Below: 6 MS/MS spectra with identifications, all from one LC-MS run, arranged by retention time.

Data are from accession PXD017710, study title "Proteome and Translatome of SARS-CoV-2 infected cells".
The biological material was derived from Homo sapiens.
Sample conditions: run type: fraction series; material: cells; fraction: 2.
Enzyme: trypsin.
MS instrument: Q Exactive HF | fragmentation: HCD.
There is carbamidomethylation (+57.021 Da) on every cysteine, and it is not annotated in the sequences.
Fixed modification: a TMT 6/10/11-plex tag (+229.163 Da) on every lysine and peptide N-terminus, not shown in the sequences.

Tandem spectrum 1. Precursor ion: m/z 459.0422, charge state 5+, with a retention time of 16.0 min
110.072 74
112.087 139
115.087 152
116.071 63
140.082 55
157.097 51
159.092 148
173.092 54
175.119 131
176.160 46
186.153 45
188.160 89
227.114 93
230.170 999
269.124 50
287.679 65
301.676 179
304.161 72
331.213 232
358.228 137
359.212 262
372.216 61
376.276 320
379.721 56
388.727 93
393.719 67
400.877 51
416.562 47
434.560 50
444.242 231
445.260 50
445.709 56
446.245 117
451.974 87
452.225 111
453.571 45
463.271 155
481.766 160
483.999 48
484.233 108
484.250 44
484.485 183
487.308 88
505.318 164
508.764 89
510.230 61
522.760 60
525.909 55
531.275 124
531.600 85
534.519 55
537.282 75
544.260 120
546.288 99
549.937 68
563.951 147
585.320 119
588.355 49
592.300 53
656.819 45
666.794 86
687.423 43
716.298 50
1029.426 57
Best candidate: ESRPSEEREWDREK [confident]
Formula: C91[13C]8H157N27[15N]2O33; Mass error: +1.7 ppm; Taxon: Homo sapiens; Observed mass: 2290.175 Da
Peak assignments: y1 (376.276) | y2 (505.318) | y3++ (331.213) | y4++ (388.727) | y5++ (481.766) | y6++ (546.288) | y7+++ (416.562) | y10+++ (531.600) | y11+++ (563.951) | b1 (359.212) | b2 (446.245) | b3++ (301.676) | b5++ (393.719) | b7++ (522.760) | b8+++ (400.877) | b11+++ (544.260) | y2-H2O (487.308) | y4-H2O++ (379.721) | y6-H2O++ (537.282) | b3-NH3 (585.320) | b8-NH3++ (592.300) | b9-NH3++ (656.819) | Imm-R-NH3 (112.087) | Imm-W (159.092) | cleaved tag (230.170)

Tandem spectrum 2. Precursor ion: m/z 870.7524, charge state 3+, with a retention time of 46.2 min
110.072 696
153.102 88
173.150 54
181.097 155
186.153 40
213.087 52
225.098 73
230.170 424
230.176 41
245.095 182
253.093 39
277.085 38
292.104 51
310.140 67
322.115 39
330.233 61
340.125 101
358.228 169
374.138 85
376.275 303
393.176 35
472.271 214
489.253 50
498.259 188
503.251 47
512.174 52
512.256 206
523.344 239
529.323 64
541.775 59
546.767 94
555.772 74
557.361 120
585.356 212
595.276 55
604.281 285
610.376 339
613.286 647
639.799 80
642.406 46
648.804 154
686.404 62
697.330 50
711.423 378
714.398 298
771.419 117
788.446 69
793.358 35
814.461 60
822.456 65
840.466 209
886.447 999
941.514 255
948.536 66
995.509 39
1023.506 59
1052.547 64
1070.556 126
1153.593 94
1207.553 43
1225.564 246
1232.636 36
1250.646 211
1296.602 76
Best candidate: QNLEGDHSDAPM(+15.99)ETETSFK [confident]
Formula: C104[13C]8H174N26[15N]2O41S; Mass error: +1.2 ppm; Taxon: Homo sapiens; Observed mass: 2609.235 Da
Peak assignments: y1 (376.275) | y2 (523.344) | y3 (610.376) | y4 (711.423) | y5 (840.466) | y6 (941.514) | y7 (1070.556) | b1 (358.228) | b2 (472.271) | b3 (585.356) | b4 (714.398) | b5 (771.419) | b6 (886.447) | b7 (1023.506) | b7++ (512.256) | b8++ (555.772) | b9 (1225.564) | b9++ (613.286) | b10 (1296.602) | b10++ (648.804) | b11++ (697.330) | y5-H2O (822.456) | y7-H2O (1052.547) | y8-CH4SO (1153.593) | y9-CH4SO (1250.646) | b7-H2O++ (503.251) | b8-H2O++ (546.767) | b9-H2O (1207.553) | b9-H2O++ (604.281) | b10-H2O++ (639.799) | a1 (330.233) | a3 (557.361) | a4 (686.404) | a7 (995.509) | int(HS) (225.098) | int(PM(+15.99)) (245.095) | int(DH) (253.093) | int(M(+15.99)E) (277.085) | int(DHS-H2O) (322.115) | int(DHS) (340.125) | int(PM(+15.99)E) (374.138) | Imm-H (110.072) | cleaved tag (230.170)

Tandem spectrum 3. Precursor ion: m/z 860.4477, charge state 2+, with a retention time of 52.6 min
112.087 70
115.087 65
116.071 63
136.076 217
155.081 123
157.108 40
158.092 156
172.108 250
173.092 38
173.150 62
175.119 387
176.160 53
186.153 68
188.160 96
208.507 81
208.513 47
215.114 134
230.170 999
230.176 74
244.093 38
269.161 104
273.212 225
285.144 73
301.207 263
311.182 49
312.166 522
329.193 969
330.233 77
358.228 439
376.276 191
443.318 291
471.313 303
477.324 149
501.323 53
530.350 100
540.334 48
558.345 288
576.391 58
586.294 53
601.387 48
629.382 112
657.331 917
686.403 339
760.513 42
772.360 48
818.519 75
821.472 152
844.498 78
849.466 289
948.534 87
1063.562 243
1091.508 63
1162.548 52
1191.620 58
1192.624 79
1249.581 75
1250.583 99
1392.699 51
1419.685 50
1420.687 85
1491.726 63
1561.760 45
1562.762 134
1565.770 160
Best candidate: AGLSAGYVDAGAEPGR [confident]
Formula: C71[13C]4H119N20[15N]O25; Mass error: +1.0 ppm; Taxon: Homo sapiens; Observed mass: 1718.881 Da
Peak assignments: y1 (175.119) | y3 (329.193) | y6 (586.294) | y7 (657.331) | y8 (772.360) | y11 (1091.508) | y12 (1162.548) | y13 (1249.581) | y15 (1419.685) | b1 (301.207) | b2 (358.228) | b3 (471.313) | b4 (558.345) | b5 (629.382) | b6 (686.403) | b7 (849.466) | b8 (948.534) | b9 (1063.562) | b11 (1191.620) | y1-H2O (157.108) | y1-NH3 (158.092) | y2-NH3 (215.114) | y3-H2O (311.182) | y3-NH3 (312.166) | b4-H2O (540.334) | a1 (273.212) | a2 (330.233) | a3 (443.318) | a4 (530.350) | a5 (601.387) | a7 (821.472) | int(PG) (155.081) | int(DAG) (244.093) | Imm-R-NH3 (112.087) | Imm-Y (136.076) | cleaved tag (230.170) | b11 M+1 (1192.624) | y13 M+1 (1250.583) | y15 M+1 (1420.687)

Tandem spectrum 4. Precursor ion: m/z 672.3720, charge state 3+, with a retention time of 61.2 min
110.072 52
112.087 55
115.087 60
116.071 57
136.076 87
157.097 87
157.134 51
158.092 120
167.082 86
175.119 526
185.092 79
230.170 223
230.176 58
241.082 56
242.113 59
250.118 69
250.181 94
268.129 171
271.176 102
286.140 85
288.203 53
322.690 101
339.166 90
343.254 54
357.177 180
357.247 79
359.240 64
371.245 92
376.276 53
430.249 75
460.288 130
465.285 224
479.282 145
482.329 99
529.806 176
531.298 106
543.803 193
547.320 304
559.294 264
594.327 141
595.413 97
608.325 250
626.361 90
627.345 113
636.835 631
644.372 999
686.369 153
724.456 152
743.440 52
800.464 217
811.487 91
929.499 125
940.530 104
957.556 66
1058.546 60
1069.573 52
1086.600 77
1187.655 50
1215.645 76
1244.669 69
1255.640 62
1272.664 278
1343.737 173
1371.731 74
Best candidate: IRLESEEEGVPSTAIR [confident]
Formula: C83[13C]4H148N23[15N]O30; Mass error: +2.2 ppm; Taxon: Homo sapiens; Observed mass: 2014.094 Da
Peak assignments: y1 (175.119) | y2 (288.203) | y3 (359.240) | y4 (460.288) | y5 (547.320) | y6 (644.372) | y6++ (322.690) | y7 (743.440) | y8 (800.464) | y9 (929.499) | y10 (1058.546) | b1 (343.254) | b2++ (250.181) | b4++ (371.245) | b6 (957.556) | b6++ (479.282) | b7 (1086.600) | b7++ (543.803) | b8 (1215.645) | b8++ (608.325) | b9 (1272.664) | b9++ (636.835) | b10 (1371.731) | b10++ (686.369) | y1-NH3 (158.092) | y2-NH3 (271.176) | y6-H2O (626.361) | y6-NH3 (627.345) | b2-NH3 (482.329) | b3-NH3 (595.413) | b4-NH3 (724.456) | b5-NH3 (811.487) | b6-NH3 (940.530) | b7-NH3 (1069.573) | b9-NH3 (1255.640) | a9 (1244.669) | a10 (1343.737) | int(GV) (157.097) | int(PS-H2O) (167.082) | int(PS) (185.092) | int(EGV-H2O) (268.129) | int(EGV) (286.140) | int(PSTA) (357.177) | Imm-R-NH3 (112.087) | cleaved tag (230.170)

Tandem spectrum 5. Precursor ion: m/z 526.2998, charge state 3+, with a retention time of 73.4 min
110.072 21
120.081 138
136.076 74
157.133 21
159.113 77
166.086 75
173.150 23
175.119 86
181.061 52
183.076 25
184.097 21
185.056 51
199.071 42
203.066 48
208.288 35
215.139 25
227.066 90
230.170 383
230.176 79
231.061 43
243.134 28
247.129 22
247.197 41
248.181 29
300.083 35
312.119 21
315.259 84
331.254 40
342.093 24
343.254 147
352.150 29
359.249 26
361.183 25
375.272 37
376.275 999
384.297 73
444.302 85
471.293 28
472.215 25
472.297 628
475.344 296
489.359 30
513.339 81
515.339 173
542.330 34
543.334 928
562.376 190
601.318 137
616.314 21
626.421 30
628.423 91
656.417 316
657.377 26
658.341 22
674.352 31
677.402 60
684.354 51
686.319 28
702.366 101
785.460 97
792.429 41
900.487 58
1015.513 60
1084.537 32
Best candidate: LEAIEDDSVK [confident]
Formula: C63[13C]8H119N13[15N]2O24; Mass error: +0.9 ppm; Taxon: Homo sapiens; Observed mass: 1575.878 Da
Peak assignments: y1 (376.275) | y2 (475.344) | y3 (562.376) | y4 (677.402) | y5 (792.429) | b1 (343.254) | b2 (472.297) | b3 (543.334) | b4 (656.417) | b5 (785.460) | b6 (900.487) | b7 (1015.513) | y1-NH3 (359.249) | b8-H2O (1084.537) | a1 (315.259) | a2 (444.302) | a3 (515.339) | a4 (628.423) | int(DS-H2O) (185.056) | int(DS) (203.066) | int(IE-CO) (215.139) | int(DD) (231.061) | int(IE) (243.134) | cleaved tag (230.170)

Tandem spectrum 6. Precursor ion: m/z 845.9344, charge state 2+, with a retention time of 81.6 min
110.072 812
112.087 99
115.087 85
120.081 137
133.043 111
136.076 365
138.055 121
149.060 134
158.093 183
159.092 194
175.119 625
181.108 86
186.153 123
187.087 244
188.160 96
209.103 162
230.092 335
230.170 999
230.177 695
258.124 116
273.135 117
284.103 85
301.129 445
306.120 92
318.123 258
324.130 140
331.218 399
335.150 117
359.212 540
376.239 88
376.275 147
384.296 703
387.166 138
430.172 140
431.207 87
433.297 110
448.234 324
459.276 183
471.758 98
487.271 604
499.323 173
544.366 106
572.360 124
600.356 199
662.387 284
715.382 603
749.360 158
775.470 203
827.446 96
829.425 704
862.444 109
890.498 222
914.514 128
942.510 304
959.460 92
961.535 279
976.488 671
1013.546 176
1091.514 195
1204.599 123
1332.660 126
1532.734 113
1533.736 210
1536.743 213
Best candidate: EQIDNLATELCR [confident]
Formula: C67[13C]4H120N19[15N]O25S; Mass error: -1.0 ppm; Taxon: Homo sapiens; Observed mass: 1689.854 Da
Peak assignments: y1 (175.119) | y2 (335.150) | y3 (448.234) | y6 (749.360) | y7 (862.444) | y8 (976.488) | y9 (1091.514) | y10 (1204.599) | y11 (1332.660) | b1 (359.212) | b2 (487.271) | b3 (600.356) | b4 (715.382) | b5 (829.425) | b6 (942.510) | b7 (1013.546) | y1-NH3 (158.093) | y2-NH3 (318.123) | y3-NH3 (431.207) | y8-NH3 (959.460) | a1 (331.218) | a2 (459.276) | a3 (572.360) | a6 (914.514) | Imm-R-NH3 (112.087) | Imm-C(cam) (133.043) | cleaved tag (230.170)